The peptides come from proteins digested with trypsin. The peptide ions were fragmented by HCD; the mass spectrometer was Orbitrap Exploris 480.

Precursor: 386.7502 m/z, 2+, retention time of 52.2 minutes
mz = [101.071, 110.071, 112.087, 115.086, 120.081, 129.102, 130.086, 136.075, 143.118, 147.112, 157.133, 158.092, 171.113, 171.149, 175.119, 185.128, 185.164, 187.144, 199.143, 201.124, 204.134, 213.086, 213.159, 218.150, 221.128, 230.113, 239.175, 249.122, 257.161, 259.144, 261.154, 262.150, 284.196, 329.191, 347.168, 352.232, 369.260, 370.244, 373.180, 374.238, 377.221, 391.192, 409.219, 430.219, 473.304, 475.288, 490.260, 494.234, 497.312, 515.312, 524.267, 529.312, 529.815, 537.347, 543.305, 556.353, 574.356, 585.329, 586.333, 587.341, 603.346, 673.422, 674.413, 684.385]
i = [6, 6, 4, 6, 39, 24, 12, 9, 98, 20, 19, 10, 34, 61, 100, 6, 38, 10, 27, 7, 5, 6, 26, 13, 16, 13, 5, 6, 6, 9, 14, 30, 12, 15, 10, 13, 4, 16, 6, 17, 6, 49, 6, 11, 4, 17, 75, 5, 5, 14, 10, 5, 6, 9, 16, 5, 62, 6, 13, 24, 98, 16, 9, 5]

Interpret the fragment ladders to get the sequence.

With a charge of 2+, the precursor at m/z 386.7502 amounts to 771.486 Da as a neutral molecule.

y series from the C-terminal end, starting value H2O + H+ (19.018):
y1 147.112: +128.094 = K
y2 204.134: +57.022 = G
y3 261.154: +57.020 = G
y4 374.238: +113.084 = L/I
y5 475.288: +101.050 = T
y6 574.356: +99.068 = V
y7 673.422: +99.066 = V
Subtracting the last y ion from MH+: 99.07 = V

Matched to VVVTLGGK, 771.485 Da calc. The masses do not tell L from I, so that choice is not read from the ladders.

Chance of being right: 99%
Assignments: 129.102 y1-H2O, 130.086 y1-NH3, 147.112 y1, 171.149 a2, 199.143 b2, 204.134 y2, 261.154 y3, 374.238 y4, 475.288 y5, 574.356 y6, 673.422 y7